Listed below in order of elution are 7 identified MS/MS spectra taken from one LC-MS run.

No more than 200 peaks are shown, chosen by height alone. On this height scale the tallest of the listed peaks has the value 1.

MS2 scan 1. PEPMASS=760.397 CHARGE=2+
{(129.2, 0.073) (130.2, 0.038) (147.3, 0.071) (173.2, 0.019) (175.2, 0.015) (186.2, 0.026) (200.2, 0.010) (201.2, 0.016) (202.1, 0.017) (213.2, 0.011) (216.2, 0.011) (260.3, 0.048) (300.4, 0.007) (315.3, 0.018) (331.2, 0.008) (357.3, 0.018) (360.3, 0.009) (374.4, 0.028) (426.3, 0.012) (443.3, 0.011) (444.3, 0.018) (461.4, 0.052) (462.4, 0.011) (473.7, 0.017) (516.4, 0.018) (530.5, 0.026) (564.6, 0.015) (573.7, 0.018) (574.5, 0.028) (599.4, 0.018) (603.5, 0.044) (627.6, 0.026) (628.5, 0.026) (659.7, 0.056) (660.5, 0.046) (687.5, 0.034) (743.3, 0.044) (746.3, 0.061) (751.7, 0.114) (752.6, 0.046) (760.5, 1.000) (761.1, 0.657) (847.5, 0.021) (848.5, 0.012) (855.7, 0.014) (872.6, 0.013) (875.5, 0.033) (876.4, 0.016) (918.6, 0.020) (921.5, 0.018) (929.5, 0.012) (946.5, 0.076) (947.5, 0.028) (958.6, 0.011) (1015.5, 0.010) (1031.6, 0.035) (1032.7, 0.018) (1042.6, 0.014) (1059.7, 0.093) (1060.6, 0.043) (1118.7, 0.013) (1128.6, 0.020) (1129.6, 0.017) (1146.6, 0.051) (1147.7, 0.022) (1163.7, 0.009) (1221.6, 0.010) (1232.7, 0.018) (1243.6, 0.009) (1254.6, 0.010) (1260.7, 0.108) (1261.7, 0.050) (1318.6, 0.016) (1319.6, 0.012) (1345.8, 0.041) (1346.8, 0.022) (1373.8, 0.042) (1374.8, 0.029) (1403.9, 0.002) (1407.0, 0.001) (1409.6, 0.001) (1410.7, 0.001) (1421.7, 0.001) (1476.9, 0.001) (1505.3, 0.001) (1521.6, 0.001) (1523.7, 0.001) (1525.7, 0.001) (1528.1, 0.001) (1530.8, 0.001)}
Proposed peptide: GQEQREFALSNLK
Match confidence: 99%
Could also be: none
Modifications: none | Molecular formula: C65H106N20O22 | Backbone bonds with an ion: 10 of 12
Fragment matches: 751.7: parent-H2O^2; 1260.7: b(11); 1059.7: b(9); 946.5: b(8); 129.2: y(1)-H2O; 147.3: y(1); 461.4: y(4); 1146.6: b(10); 1261.7: b(11) 13C; 260.3: y(2); 603.5: y(10)^2; 1373.8: b(12); 687.5: b(12)^2; 875.5: b(7); 1374.8: b(12) 13C; 374.4: y(3); 574.5: y(5); 947.5: b(8) 13C; 628.5: y(6)-NH3; 186.2: b(2); 1147.7: b(10) 13C; 847.5: a(7); 918.6: a(8); 1128.6: b(10)-H2O; 357.3: y(3)-NH3; 1232.7: a(11); 444.3: y(4)-NH3; 315.3: b(3); 599.4: b(5); 921.5: y(8); 876.4: b(7) 13C; 1042.6: b(9)-NH3; 1118.7: a(10); 426.3: b(4)-NH3; 929.5: b(8)-NH3; 443.3: b(4); 462.4: y(4) 13C; 1243.6: b(11)-NH3

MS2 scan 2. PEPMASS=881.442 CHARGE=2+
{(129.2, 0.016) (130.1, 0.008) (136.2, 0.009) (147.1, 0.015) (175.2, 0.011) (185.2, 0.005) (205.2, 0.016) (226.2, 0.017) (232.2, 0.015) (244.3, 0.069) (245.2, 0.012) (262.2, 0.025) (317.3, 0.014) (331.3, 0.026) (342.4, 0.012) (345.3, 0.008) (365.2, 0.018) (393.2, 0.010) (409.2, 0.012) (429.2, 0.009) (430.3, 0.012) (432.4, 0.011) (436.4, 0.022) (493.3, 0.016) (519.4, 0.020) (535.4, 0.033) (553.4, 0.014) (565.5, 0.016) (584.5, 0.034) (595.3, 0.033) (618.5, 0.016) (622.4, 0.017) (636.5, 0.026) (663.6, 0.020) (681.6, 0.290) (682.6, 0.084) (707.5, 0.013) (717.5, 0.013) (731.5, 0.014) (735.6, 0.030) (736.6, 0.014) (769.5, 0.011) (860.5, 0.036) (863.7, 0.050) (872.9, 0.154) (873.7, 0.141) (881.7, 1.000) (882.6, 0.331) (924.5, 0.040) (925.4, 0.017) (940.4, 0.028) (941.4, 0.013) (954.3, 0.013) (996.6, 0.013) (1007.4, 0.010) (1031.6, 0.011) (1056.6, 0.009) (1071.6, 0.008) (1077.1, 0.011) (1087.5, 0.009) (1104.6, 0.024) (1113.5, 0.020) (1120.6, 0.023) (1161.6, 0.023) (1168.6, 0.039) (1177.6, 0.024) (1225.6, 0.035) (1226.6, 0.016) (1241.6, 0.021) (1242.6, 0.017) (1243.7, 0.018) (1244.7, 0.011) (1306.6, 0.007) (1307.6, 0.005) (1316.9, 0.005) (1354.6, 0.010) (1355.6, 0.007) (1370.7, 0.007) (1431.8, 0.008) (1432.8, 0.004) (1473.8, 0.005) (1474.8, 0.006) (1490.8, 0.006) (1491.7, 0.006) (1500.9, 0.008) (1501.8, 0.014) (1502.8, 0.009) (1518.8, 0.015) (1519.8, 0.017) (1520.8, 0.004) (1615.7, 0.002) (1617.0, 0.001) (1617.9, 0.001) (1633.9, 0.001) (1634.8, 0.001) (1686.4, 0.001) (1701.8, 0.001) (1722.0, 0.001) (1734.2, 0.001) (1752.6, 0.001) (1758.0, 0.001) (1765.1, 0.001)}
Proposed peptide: QGSWDSRDVVLSTSPK
Match confidence: 99%
Could also be: none
Modifications: none | Molecular formula: C75H120N22O27 | Backbone bonds with an ion: 7 of 15
Fragment matches: 872.9: parent-H2O^2; 244.3: y(2); 1225.6: b(11)-H2O; 595.3: y(11)^2; 331.3: y(3); 519.4: y(5); 1113.5: b(10)-NH3; 1243.7: b(11); 226.2: y(2)-H2O; 1519.8: b(14) 13C; 129.2: y(1)-H2O; 1518.8: b(14); 147.1: y(1); 1501.8: b(14)-NH3; 731.5: y(7); 1031.6: b(9); 432.4: y(4); 1244.7: b(11) 13C; 1502.8: b(14)-NH3 13C; 1500.9: b(14)-H2O; 1431.8: b(13); 1432.8: b(13) 13C

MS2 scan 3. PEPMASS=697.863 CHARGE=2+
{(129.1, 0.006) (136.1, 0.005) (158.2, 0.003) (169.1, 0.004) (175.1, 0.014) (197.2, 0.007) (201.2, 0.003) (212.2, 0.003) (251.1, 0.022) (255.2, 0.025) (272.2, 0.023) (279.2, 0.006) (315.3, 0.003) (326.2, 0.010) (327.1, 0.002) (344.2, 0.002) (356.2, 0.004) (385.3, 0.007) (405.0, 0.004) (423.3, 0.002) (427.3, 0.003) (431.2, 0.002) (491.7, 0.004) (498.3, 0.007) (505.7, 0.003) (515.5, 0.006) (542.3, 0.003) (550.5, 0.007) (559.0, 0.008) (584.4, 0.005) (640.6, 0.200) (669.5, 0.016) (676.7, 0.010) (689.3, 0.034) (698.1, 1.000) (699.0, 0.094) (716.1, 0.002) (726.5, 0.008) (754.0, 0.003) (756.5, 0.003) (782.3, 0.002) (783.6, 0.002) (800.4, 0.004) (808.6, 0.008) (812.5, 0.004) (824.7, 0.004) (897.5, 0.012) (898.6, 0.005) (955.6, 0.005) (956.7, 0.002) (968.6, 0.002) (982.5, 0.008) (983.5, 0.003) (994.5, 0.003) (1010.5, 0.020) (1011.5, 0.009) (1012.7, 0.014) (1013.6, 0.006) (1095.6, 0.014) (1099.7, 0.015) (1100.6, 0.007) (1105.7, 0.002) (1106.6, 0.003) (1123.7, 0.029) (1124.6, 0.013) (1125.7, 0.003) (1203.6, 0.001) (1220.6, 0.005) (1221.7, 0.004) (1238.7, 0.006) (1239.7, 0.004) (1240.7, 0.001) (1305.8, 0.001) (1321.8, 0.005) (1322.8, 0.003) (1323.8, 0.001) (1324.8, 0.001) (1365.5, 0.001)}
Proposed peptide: DYSGFRGNIIPR
Match confidence: 99%
Could also be: none
Modifications: none | Molecular formula: C62H95N19O18 | Backbone bonds with an ion: 8 of 11
Fragment matches: 640.6: y(11)^2; 689.3: parent-H2O^2; 1123.7: b(10); 255.2: y(2)-NH3; 272.2: y(2); 251.1: a(2); 1010.5: b(9); 669.5: y(6); 1099.7: y(10)-NH3; 1095.6: a(10); 175.1: y(1); 1012.7: y(9)-NH3; 1124.6: b(10) 13C; 897.5: b(8); 1011.5: b(9) 13C; 726.5: b(6); 559.0: y(10)^2; 808.6: y(7)-NH3; 982.5: a(9); 1100.6: y(10)-NH3 13C; 385.3: y(3); 498.3: y(4); 1013.6: y(9)-NH3 13C; 279.2: b(2); 515.5: y(9)^2; 955.6: y(8)-NH3; 136.1: imm. Y; 898.6: b(8) 13C; 1220.6: b(11); 1221.7: b(11) 13C; 956.7: y(8)-NH3 13C

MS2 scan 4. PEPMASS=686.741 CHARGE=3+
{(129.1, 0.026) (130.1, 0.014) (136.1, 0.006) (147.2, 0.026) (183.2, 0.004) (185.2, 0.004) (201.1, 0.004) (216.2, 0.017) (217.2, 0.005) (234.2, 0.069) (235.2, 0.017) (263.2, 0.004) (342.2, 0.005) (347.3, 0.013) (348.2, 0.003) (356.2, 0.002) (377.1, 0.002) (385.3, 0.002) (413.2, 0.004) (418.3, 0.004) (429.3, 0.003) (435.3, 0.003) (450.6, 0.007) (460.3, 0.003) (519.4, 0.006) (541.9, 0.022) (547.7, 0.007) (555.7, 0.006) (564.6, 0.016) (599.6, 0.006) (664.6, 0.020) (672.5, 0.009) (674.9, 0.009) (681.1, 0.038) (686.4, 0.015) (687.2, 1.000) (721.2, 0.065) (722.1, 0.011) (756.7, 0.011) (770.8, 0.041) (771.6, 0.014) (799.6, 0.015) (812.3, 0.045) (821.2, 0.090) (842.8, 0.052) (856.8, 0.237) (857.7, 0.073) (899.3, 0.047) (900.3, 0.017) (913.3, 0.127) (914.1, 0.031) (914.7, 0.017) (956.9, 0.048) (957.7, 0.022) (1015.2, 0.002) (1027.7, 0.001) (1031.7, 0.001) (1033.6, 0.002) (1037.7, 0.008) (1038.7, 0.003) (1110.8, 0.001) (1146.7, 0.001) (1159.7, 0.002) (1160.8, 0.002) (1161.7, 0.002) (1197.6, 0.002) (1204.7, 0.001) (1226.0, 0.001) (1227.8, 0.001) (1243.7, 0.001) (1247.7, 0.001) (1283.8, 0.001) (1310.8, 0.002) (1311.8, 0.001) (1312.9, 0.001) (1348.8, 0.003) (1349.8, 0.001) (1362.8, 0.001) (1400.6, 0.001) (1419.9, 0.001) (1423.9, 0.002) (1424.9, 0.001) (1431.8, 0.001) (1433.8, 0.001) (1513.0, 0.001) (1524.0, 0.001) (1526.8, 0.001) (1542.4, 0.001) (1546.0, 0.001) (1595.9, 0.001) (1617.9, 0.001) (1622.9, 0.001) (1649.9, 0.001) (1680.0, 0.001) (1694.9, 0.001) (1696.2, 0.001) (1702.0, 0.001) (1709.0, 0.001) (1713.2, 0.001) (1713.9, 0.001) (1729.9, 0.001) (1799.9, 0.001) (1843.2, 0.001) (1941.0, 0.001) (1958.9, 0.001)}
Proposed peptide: VYNPRIRVESLLVTAISK
Match confidence: 99%
Could also be: none
Modifications: none | Molecular formula: C93H160N26O26 | Backbone bonds with an ion: 9 of 17
Fragment matches: 856.8: b(15)^2; 913.3: b(16)^2; 821.2: b(14)^2; 234.2: y(2); 721.2: b(12)^2; 956.9: b(17)^2; 812.3: b(14)-H2O^2; 770.8: b(13)^2; 681.1: parent-H2O^3; 129.1: y(1)-H2O; 147.2: y(1); 541.9: b(14)-H2O^3; 664.6: b(11)^2; 216.2: y(2)-H2O; 914.7: y(9)-NH3; 564.6: b(9)^2; 347.3: y(3); 547.7: b(14)^3; 450.6: b(7)^2; 519.4: y(5); 136.1: imm. Y

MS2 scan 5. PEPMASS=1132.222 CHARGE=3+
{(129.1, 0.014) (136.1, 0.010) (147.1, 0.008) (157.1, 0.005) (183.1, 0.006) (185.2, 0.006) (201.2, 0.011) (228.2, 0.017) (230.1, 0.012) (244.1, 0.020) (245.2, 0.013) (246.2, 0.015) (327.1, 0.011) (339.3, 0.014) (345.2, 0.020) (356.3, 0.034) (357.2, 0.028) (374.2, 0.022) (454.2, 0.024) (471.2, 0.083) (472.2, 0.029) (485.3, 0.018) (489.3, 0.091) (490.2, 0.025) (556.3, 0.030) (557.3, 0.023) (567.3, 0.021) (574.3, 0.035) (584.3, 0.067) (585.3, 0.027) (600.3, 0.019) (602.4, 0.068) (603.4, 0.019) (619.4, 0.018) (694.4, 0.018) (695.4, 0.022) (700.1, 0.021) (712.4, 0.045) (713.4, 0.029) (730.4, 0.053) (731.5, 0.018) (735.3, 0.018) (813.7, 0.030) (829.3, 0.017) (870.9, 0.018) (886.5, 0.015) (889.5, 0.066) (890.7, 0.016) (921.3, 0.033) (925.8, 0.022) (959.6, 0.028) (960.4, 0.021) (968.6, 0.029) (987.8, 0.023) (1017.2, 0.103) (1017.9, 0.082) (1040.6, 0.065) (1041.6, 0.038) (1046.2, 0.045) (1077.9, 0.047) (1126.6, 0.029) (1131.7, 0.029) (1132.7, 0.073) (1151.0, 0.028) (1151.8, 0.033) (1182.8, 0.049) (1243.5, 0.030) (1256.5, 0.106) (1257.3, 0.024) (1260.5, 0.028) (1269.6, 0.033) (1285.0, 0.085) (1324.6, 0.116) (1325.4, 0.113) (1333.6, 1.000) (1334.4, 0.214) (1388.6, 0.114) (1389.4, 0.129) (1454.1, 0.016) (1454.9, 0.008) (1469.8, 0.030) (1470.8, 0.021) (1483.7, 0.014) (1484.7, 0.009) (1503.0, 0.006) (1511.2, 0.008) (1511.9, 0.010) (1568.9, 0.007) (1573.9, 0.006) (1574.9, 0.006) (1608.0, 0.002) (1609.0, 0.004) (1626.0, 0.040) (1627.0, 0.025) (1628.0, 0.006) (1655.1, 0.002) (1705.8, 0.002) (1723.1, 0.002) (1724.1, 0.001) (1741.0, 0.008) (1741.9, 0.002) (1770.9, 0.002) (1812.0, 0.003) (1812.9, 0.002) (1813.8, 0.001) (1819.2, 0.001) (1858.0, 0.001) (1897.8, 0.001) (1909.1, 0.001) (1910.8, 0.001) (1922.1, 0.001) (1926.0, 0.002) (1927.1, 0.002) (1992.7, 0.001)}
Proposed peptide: SGTQDIQPGPLFNNNADGVATDITSTRSLNYK
Match confidence: 99%
Could also be: none
Modifications: none | Molecular formula: C144H228N42O53 | Backbone bonds with an ion: 14 of 31
Fragment matches: 1333.6: y(25)^2; 1324.6: y(25)-H2O^2 or y(25)-NH3^2; 1388.6: y(26)-H2O^2 or y(26)-NH3^2; 1256.5: y(23)^2; 489.3: b(5); 1285.0: y(24)^2; 471.2: b(5)-H2O; 602.4: b(6); 584.3: b(6)-H2O; 1040.6: b(21)-H2O^2; 730.4: b(7); 1182.8: y(10); 1077.9: y(20)^2; 712.4: b(7)-H2O; 574.3: a(6); 356.3: b(4)-H2O; 813.7: y(15)^2; 968.6: y(8); 1151.0: y(21)^2; 490.2: b(5) 13C; 374.2: b(4); 700.1: y(12)^2; 603.4: b(6) 13C; 731.5: b(7) 13C; 1741.0: y(16); 1812.0: y(17); 1741.9: y(16) 13C; 1812.9: y(17) 13C

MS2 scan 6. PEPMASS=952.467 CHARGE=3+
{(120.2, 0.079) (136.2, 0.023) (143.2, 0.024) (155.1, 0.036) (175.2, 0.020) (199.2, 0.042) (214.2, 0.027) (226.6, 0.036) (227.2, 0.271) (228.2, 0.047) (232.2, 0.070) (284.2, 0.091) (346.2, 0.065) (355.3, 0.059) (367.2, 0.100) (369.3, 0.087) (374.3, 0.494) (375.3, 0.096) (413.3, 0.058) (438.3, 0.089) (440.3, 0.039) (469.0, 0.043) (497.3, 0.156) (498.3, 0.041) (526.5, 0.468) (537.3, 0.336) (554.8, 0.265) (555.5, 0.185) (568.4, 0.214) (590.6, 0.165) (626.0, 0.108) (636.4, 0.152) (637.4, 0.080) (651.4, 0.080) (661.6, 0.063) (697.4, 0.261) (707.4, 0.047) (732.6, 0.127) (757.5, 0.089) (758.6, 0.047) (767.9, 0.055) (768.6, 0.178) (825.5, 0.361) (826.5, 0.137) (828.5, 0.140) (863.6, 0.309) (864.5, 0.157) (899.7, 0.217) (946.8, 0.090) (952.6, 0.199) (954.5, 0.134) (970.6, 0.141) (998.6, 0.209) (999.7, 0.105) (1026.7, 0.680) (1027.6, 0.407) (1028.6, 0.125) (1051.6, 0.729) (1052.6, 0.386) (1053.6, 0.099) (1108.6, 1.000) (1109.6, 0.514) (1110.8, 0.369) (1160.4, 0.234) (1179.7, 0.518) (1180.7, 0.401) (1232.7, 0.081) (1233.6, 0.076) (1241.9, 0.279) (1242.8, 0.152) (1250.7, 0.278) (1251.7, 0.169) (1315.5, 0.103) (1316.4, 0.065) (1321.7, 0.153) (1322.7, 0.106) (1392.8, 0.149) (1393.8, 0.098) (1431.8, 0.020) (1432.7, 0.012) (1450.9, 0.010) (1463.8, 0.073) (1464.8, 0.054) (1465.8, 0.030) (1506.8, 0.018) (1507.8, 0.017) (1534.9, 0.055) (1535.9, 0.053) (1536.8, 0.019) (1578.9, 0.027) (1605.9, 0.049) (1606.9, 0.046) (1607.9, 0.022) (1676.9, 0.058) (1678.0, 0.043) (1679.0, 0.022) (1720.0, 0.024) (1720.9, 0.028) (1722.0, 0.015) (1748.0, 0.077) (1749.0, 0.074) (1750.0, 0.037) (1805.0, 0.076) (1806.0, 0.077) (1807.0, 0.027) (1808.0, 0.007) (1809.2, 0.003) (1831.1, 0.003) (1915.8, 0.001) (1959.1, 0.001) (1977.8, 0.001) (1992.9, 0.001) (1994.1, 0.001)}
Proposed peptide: (ac)-ALFYVARYPGPDAAAAAGPEGAEAGAHGR
Match confidence: 99%
Could also be: none
Modifications: acetylation on the N-terminus | Molecular formula: C127H187N37O39 | Backbone bonds with an ion: 22 of 28
Fragment matches: 1108.6: y(12); 1051.6: y(11); 1026.7: b(8); 1179.7: y(13); 1109.6: y(12) 13C; 374.3: b(3); 526.5: y(11)^2; 1027.6: b(8) 13C; 1052.6: y(11) 13C; 825.5: y(9); 537.3: b(4); 863.6: b(7); 1241.9: y(26)^2; 1250.7: y(14); 227.2: b(2); 554.8: y(12)^2; 697.4: y(7); 1160.4: y(25)^2; 568.4: y(6); 998.6: a(8); 1251.7: y(14) 13C; 590.6: y(13)^2; 864.5: b(7) 13C; 497.3: y(5); 1321.7: y(15); 636.4: b(5); 1392.8: y(16) or b(12); 828.5: y(26)^3; 826.5: y(9) 13C; 954.5: y(10); 732.6: y(17)^2 or b(13)^2; 626.0: y(14)^2; 1322.7: y(15) 13C; 1315.5: y(27)^2; 375.3: b(3) 13C; 946.8: parent-H2O^3; 369.3: y(3); 1232.7: y(14)-H2O or y(26)-H2O^2; 637.4: b(5) 13C; 120.2: imm. F; 1748.0: b(17); 1806.0: b(18) 13C; 1805.0: b(18); 1749.0: b(17) 13C; 232.2: y(2); 346.2: a(3); 661.6: y(15)^2; 1676.9: b(16); 413.3: y(9)^2; 1534.9: b(14); 1535.9: b(14) 13C; 1605.9: b(15); 707.4: b(6); 1606.9: b(15) 13C; 1678.0: b(16) 13C; 199.2: a(2); 498.3: y(5) 13C; 440.3: y(4); 1578.9: y(18); 214.2: y(2)-H2O; 136.2: imm. Y; 175.2: y(1); 1992.9: y(22)

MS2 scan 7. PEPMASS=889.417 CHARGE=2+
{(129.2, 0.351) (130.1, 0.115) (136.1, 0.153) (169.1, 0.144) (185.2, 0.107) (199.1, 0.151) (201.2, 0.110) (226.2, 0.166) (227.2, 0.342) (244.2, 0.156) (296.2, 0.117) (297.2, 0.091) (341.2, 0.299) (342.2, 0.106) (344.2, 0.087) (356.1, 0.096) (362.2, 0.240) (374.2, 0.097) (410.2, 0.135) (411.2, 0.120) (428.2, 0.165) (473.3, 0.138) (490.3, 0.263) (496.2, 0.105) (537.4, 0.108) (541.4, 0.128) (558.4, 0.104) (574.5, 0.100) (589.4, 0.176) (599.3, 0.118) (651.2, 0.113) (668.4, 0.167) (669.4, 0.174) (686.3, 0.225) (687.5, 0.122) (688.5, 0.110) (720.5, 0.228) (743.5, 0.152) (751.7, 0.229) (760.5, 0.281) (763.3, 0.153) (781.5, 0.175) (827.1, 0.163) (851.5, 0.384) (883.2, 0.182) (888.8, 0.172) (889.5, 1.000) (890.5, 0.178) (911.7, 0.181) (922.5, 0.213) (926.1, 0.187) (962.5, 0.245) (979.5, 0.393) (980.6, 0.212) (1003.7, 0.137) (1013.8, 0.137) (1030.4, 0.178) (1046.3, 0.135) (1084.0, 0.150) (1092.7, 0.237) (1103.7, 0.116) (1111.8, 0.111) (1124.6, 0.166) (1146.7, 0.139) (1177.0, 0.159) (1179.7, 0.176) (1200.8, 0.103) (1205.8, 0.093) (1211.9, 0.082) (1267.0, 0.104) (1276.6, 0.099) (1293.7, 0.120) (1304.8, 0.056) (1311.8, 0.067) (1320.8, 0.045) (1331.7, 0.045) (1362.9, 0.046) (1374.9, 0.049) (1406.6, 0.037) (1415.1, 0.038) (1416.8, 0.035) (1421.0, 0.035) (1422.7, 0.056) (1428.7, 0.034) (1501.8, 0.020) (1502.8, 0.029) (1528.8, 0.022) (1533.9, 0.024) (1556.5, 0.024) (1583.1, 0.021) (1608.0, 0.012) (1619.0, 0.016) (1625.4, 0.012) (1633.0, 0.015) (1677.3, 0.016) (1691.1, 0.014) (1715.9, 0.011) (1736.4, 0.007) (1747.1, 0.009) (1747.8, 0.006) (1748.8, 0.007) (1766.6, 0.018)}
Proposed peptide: (pyro)-QFPENSLQMMVQSGAK
Match confidence: 99%
Could also be: none
Modifications: cyclisation to pyroglutamate on the N-terminus | Molecular formula: C76H120N20O25S2 | Backbone bonds with an ion: 11 of 15
Fragment matches: 979.5: y(9); 851.5: y(8); 129.2: y(1)-H2O; 760.5: y(14)^2; 490.3: y(5); 362.2: y(4); 1092.7: y(10); 720.5: y(7); 686.3: b(6); 980.6: y(9) 13C; 1179.7: y(11); 589.4: y(6); 668.4: b(6)-H2O; 687.5: b(6) 13C; 1293.7: y(12); 599.3: b(5); 201.2: y(2)-NH3; 1276.6: y(12)-NH3; 356.1: b(3); 344.2: y(4)-H2O; 1422.7: y(13); 1416.8: b(12); 1502.8: y(14)-NH3; 1501.8: y(14)-H2O

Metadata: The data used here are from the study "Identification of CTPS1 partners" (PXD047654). The sample comes from Homo sapiens. GFP-Trap agarose pull-down from NP-40 lysates, on-bead trypsin/LysC digestion, C18 StageTip desalting; nanoLC C18 (50 cm) 100 min gradient, Orbitrap Fusion, HCD with ion trap MS2, Sequest HT search. Digestion of the proteins employed trypsin. Spectra from Orbitrap Fusion, fragmentation method HCD. Low-resolution MS/MS; allow 0.5 m/z on fragment masses.